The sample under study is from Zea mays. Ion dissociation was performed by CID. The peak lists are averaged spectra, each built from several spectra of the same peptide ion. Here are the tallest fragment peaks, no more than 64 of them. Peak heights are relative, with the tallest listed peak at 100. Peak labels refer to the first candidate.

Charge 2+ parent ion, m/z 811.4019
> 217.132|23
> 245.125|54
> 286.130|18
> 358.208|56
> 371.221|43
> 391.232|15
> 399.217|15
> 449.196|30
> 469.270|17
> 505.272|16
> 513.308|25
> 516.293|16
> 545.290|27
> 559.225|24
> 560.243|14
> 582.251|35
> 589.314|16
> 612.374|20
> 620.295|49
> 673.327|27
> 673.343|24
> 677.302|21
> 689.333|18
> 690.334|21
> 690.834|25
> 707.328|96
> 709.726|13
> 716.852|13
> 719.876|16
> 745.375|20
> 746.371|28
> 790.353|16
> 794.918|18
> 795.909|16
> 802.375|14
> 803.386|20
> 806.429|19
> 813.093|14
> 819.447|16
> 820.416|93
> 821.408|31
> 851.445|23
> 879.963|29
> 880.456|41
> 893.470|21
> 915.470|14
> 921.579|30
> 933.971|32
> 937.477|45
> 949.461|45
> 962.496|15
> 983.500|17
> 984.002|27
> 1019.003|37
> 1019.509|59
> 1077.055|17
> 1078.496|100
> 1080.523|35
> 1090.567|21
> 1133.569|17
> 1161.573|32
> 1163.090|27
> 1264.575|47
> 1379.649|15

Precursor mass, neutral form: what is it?
1620.789 Da [(m/z − 1.00728) × 2].

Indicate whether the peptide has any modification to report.
No modification to report.

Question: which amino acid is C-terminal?
Lysine, written K.

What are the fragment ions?
y3 +MLK = 391.232, y4 +N = 505.272, y5 +D = 620.295, y6 +S = 707.328, y7 +I = 820.416, y8 +E = 949.461, y9 +E = 1078.496, y10 +W = 1264.575, y11 2+ +L = 689.333, b2 +MI = 245.125, b3 +L = 358.208, b5 +WE = 673.343, b6 +E = 802.375, b7 +I = 915.470, y7-NH3 = 803.386, a2 = 217.132, y7 M+1 = 821.408

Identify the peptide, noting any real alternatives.
1. MILWEEISDNMLK (99%)

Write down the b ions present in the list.
b2, b3, b5, b6 and b7.

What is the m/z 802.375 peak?
Peak at m/z 802.375, assigned b6: the first 6 residues (MILWEE), charge 1+.

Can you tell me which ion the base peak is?
Peak at m/z 1078.496, assigned y9: the last 9 residues (EEISDNMLK), charge 1+.